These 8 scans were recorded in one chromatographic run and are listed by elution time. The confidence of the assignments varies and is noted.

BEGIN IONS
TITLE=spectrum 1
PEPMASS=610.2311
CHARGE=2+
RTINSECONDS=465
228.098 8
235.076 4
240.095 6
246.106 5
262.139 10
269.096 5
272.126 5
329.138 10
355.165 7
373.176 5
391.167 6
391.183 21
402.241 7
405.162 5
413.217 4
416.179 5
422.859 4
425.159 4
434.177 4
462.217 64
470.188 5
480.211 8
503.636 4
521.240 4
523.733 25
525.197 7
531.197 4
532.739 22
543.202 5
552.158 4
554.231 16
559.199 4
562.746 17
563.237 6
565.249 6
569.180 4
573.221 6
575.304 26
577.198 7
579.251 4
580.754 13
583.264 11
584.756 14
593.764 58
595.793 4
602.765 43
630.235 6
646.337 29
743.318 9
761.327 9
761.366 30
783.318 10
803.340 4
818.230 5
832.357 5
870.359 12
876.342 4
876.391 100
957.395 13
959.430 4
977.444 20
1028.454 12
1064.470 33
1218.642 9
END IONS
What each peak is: no assignments
Shortlist: no reliable match
Measured neutral mass: 1218.448 Da

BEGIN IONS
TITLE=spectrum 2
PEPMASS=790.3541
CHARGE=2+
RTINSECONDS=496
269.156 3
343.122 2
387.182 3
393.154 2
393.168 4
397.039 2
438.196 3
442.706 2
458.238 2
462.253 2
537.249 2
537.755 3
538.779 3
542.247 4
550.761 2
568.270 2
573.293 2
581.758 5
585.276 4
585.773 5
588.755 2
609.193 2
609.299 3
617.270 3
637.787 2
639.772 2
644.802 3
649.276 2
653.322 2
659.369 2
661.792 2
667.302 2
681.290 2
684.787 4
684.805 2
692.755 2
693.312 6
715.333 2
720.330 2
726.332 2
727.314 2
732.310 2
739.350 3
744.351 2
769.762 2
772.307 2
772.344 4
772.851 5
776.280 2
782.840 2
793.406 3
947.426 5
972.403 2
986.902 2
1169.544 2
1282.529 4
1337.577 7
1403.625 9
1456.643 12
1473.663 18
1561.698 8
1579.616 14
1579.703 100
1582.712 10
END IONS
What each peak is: no assignments
Shortlist: no confident match
Measured neutral mass: 1578.694 Da

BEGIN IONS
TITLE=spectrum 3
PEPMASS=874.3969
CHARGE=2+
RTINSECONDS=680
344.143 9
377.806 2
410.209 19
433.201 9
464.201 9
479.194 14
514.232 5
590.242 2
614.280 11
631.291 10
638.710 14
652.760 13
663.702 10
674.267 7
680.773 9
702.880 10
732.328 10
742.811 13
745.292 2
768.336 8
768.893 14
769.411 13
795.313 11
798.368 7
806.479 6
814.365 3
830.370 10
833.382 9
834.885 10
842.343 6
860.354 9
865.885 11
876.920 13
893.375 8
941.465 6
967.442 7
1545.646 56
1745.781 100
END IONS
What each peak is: no assignments
Shortlist: not identified
Measured neutral mass: 1746.779 Da

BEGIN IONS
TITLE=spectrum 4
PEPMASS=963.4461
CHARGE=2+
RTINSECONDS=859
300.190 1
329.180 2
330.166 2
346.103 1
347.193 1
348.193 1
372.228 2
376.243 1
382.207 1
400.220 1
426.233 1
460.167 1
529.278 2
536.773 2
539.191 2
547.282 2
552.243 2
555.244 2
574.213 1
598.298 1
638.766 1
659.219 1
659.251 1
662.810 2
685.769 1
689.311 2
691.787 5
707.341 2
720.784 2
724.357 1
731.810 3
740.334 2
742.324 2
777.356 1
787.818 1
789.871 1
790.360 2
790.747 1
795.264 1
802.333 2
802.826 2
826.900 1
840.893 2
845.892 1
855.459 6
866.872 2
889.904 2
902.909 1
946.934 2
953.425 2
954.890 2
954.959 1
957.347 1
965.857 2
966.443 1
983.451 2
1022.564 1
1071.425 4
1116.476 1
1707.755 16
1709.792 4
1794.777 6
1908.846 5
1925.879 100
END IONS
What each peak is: no assignments
Shortlist: no peptide assigned
Measured neutral mass: 1924.878 Da

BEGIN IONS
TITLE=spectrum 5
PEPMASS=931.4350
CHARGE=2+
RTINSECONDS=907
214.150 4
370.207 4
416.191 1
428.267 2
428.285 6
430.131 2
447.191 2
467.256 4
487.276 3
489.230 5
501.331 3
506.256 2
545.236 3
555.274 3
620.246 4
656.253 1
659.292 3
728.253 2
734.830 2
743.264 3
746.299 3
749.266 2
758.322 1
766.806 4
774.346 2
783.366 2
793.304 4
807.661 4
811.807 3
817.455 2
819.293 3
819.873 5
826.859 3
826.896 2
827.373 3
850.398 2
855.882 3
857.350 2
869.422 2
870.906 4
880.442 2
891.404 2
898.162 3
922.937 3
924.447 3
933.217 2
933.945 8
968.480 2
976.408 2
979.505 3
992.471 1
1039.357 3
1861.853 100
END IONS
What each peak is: no assignments
Shortlist: no confident match
Measured neutral mass: 1860.855 Da

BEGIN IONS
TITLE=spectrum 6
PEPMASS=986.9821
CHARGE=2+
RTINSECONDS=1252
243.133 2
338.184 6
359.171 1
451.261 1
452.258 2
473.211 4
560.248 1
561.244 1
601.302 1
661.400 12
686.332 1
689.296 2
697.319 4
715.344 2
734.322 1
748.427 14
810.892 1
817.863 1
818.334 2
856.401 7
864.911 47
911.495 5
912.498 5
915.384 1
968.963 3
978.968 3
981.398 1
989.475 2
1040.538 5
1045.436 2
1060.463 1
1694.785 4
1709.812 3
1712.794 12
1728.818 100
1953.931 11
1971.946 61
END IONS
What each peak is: no assignments
Shortlist: not identified
Measured neutral mass: 1971.950 Da

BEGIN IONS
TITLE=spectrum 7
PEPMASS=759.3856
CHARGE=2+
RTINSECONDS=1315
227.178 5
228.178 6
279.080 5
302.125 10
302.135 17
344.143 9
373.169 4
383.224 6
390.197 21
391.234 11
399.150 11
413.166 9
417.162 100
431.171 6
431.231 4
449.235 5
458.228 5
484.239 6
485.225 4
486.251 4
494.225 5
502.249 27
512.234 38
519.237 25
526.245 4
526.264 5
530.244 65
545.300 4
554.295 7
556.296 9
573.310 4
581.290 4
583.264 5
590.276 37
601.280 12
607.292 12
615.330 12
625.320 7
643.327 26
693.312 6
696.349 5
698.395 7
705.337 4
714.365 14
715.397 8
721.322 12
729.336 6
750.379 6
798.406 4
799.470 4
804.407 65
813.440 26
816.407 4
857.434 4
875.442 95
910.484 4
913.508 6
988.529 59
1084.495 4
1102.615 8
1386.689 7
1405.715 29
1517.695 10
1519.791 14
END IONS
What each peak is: no assignments
Shortlist: unassigned
Measured neutral mass: 1516.757 Da

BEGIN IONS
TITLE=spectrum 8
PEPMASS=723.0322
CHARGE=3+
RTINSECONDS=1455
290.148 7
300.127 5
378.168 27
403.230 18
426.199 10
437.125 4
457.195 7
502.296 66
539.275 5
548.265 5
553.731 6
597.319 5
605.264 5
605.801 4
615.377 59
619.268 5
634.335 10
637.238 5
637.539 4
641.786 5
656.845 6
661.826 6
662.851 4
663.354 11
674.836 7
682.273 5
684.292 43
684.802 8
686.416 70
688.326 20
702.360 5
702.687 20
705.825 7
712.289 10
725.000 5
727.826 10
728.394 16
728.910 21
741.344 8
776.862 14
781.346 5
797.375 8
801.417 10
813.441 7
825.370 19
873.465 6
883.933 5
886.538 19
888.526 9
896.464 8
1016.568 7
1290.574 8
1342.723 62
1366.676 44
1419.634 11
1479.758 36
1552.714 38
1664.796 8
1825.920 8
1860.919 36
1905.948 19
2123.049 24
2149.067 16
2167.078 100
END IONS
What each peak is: no assignments
Shortlist: no confident match
Measured neutral mass: 2166.075 Da

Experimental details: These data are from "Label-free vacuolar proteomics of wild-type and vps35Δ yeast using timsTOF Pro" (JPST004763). The sample under study is from Saccharomyces cerevisiae. Conditions of this sample: strain: BY4741; material: isolated vacuoles; genotype: vps35 deletion; time: stationary phase. Cleaved with trypsin. Note that the instrument was timsTOF Pro.